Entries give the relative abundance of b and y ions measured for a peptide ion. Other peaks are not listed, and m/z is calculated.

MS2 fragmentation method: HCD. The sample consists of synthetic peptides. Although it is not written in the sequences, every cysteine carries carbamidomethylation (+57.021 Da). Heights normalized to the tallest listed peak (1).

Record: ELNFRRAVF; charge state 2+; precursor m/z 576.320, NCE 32
511.798|1.00 <y8++>
166.086|0.47 <y1>
493.780|0.35 <b8++>
444.246|0.16 <b7++>
408.727|0.15 <b6++>
243.134|0.09 <b2>
265.155|0.07 <y2>
492.293|0.06 <y4>
357.177|0.05 <b3>

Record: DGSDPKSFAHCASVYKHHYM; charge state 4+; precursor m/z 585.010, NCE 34
654.975|1.00 <y16+++>
173.056|0.72 <b2>
150.058|0.70 <y1>
313.122|0.66 <y2>
587.240|0.59 <y4>
450.181|0.57 <y3>
869.385|0.56 <y14++>
375.115|0.47 <b4>
648.287|0.41 <y10++>
680.783|0.36 <b13++>
260.088|0.34 <b3>
675.639|0.33 <b18+++>
715.334|0.33 <y5>
905.400|0.32 <b9>
601.748|0.31 <b11++>
478.213|0.31 <y11+++>
716.816|0.30 <y11++>
637.267|0.27 <b12++>
521.733|0.26 <b10++>
878.398|0.25 <y6>
933.432|0.21 <y15++>
730.317|0.21 <b14++>
722.328|0.19 <y18+++>
568.271|0.17 <y9++>
439.703|0.15 <y6++>
834.363|0.14 <b8>
532.753|0.14 <y8++>
294.123|0.13 <y4++>
622.624|0.13 <y15+++>
693.317|0.12 <y17+++>
1064.498|0.11 <y8>
687.294|0.10 <b7>
741.335|0.09 <y19+++>
358.171|0.09 <y5++>
1135.535|0.08 <y9>
977.466|0.08 <y7>
1042.459|0.07 <b10>
1295.566|0.07 <y10>
729.994|0.06 <b19+++>
239.116|0.03 <y5+++>

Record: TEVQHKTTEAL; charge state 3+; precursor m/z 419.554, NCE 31
231.098|1.00 <b2>
132.102|0.89 <y1>
203.139|0.19 <y2>
824.426|0.12 <b7>
463.241|0.08 <b8++>
595.283|0.07 <b5>
330.166|0.07 <b3>
799.431|0.06 <y7>
527.762|0.05 <b9++>
723.378|0.05 <b6>

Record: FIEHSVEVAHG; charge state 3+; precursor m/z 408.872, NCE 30
213.098|1.00 <y2>
418.206|0.78 <y8++>
698.347|0.52 <y7>
284.135|0.40 <y3>
614.293|0.35 <b5>
512.246|0.34 <y5>
539.270|0.26 <y10++>
482.728|0.24 <y9++>
383.204|0.21 <y4>
611.315|0.19 <y6>
835.406|0.12 <y8>
527.261|0.07 <b4>
261.160|0.07 <b2>
307.650|0.07 <b5++>
264.134|0.07 <b4++>
842.404|0.04 <b7>
964.448|0.03 <y9>

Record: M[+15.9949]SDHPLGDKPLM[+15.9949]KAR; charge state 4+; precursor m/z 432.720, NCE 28
414.573|1.00 <y11+++>
516.287|0.83 <y9++>
621.355|0.81 <y11++>
527.612|0.46 <y14+++>
572.829|0.35 <y10++>
366.215|0.32 <y6++>
430.263|0.30 <y7++>
350.102|0.19 <b3>
731.423|0.18 <y6>
460.259|0.17 <y12+++>
521.286|0.16 <y4>
498.601|0.13 <y13+++>
374.251|0.11 <y3>
487.161|0.11 <b4>
175.119|0.07 <y1>
246.156|0.05 <y2>
634.370|0.05 <y5>
487.776|0.05 <y8++>
235.075|0.03 <b2>
344.527|0.02 <y9+++>
869.346|0.02 <b8>
287.178|0.02 <y7+++>
261.147|0.02 <y4++>
382.222|0.02 <y10+++>
1031.567|0.02 <y9>
244.084|0.01 <b4++>
244.479|0.01 <y6+++>
317.689|0.01 <y5++>

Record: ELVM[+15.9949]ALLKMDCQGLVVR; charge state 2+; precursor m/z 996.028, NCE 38
1077.518|1.00 <y9>
1205.613|0.98 <y10>
831.451|0.93 <y7>
1318.697|0.79 <y11>
243.134|0.79 <b2>
946.477|0.56 <y8>
175.119|0.34 <y1>
1431.781|0.33 <y12>
342.202|0.28 <b3>
1502.818|0.26 <y13>
543.361|0.21 <y5>
560.275|0.18 <b5>
603.310|0.17 <y10++>
489.238|0.11 <b4>
373.256|0.10 <y3>
274.187|0.10 <y2>
659.852|0.09 <y11++>
671.420|0.04 <y6>
825.430|0.04 <y14++>
931.507|0.03 <y16++>
751.913|0.03 <y13++>

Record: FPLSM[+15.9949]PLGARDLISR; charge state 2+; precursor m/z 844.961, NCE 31
488.319|1.00 <y4>
175.119|0.52 <y1>
245.128|0.25 <b2>
549.325|0.23 <y10++>
1201.603|0.20 <b11>
358.213|0.11 <b3>
1097.643|0.11 <y10>
592.280|0.09 <b5>
262.151|0.09 <y2>
603.346|0.08 <y5>
666.359|0.06 <y12++>
1314.688|0.05 <b12>
1514.804|0.05 <b14>
375.235|0.05 <y3>
714.389|0.05 <b13++>
657.847|0.04 <b12++>
722.901|0.04 <y13++>
887.506|0.04 <y8>
622.843|0.04 <y11++>
802.417|0.04 <b7>
1427.771|0.03 <b13>
757.905|0.03 <b14++>
1086.576|0.03 <b10>